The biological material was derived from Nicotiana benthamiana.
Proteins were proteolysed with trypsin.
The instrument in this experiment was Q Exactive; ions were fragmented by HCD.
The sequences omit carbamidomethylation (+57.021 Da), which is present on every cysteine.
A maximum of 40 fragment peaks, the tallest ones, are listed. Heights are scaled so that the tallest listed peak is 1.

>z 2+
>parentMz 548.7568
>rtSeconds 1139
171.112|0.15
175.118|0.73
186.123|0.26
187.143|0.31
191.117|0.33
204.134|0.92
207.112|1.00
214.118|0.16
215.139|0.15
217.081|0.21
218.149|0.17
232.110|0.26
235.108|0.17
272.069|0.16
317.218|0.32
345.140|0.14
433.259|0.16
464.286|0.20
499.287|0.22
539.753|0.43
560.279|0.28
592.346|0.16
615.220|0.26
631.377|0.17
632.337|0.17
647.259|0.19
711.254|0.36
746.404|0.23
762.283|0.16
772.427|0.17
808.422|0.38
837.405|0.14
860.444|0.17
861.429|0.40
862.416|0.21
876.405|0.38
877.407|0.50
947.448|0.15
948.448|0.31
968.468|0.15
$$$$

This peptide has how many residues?
The peptide is 9 residues long.

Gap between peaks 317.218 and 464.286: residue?
A gap of 147.068 fits phenylalanine (F), residue mass 147.068.

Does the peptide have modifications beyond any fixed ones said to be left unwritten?
Nope.

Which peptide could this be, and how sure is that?
QCSEQFLGK
Certainty: confident

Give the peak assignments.
186.123 = y2-H2O | 204.134 = y2 | 272.069 = b2-NH3 | 317.218 = y3 | 345.140 = internal SEQ | 464.286 = y4 | 539.753 = prec-H2O^2+ | 592.346 = y5 | 615.220 = b5-H2O | 762.283 = b6-H2O | 808.422 = y7

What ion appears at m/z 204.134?
m/z 204.134 represents y2, namely the last 2 residues (GK), charge 1+.

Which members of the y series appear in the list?
y2, y3, y4, y5 and y7.

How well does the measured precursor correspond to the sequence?
Calculated m/z: 548.7582; error: -2.6 ppm.

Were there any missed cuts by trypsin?
Count: 0.